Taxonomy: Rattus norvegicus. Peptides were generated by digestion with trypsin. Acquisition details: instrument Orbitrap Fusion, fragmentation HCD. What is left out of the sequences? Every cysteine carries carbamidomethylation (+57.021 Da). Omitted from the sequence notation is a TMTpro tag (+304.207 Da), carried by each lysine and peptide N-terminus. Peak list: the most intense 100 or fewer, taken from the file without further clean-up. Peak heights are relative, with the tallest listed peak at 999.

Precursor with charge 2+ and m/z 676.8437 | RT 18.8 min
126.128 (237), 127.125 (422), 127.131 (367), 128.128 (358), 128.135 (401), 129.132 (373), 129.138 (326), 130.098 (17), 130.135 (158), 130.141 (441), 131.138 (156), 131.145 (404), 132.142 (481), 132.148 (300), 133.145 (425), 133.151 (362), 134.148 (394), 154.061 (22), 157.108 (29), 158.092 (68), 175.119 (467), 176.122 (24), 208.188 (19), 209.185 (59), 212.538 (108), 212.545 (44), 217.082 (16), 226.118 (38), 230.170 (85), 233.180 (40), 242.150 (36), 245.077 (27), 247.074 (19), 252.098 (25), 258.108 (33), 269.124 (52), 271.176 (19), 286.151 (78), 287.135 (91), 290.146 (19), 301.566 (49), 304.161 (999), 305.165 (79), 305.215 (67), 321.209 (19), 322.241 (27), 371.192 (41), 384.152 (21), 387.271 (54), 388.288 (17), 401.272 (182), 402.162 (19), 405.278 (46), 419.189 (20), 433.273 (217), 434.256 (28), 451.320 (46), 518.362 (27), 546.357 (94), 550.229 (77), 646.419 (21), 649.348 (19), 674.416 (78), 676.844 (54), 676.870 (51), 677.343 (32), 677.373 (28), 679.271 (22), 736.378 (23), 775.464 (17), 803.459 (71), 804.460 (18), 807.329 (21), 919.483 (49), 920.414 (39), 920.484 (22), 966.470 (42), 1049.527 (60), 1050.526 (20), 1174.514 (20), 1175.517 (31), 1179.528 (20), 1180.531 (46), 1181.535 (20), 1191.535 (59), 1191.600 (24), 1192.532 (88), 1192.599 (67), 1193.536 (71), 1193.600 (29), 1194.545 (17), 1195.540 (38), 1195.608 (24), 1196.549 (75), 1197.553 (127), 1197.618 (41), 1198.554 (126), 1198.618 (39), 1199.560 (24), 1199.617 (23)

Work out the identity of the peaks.
reporter = 126.128 | reporter = 127.125 | reporter = 127.131 | reporter = 128.128 | reporter = 128.135 | reporter = 129.132 | reporter = 129.138 | reporter = 130.135 | reporter = 130.141 | reporter = 131.138 | reporter = 131.145 | reporter = 132.142 | reporter = 132.148 | reporter = 133.145 | reporter = 133.151 | reporter = 134.148 | y1-H2O = 157.108 | y1-NH3 = 158.092 | y1 = 175.119 | y1 iso1 = 176.122 | internal-DE-CO = 217.082 | internal-LQ = 242.150 | internal-DE = 245.077 | internal-MD = 247.074 | internal-QE = 258.108 | y2-H2O = 286.151 | y2-NH3 = 287.135 | y2 = 304.161 | y2 iso1 = 305.165 | whole tag = 305.215 | internal-LQE = 371.192 | y3-NH3 = 402.162 | a1 = 405.278 | y3 = 419.189 | b1 = 433.273 | a2 = 518.362 | b2 = 546.357 | y4 = 550.229 | a3 = 646.419 | b3 = 674.416 | prec(2+) = 676.844 | prec(2+) iso1 = 677.343 | y5 = 679.271 | a4 = 775.464 | b4 = 803.459 | b4 iso1 = 804.460 | y6 = 807.329 | y7 = 920.414 | b6 = 1049.527 | b6 iso1 = 1050.526

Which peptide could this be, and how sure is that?
QLQEMDER (0.99)
Apparently also in the isolation window: EGSASTEVLR (2+), giving y3 = 387.271 | b4 = 649.348 | b5 = 736.378 | y9 = 919.483 | b7 = 966.470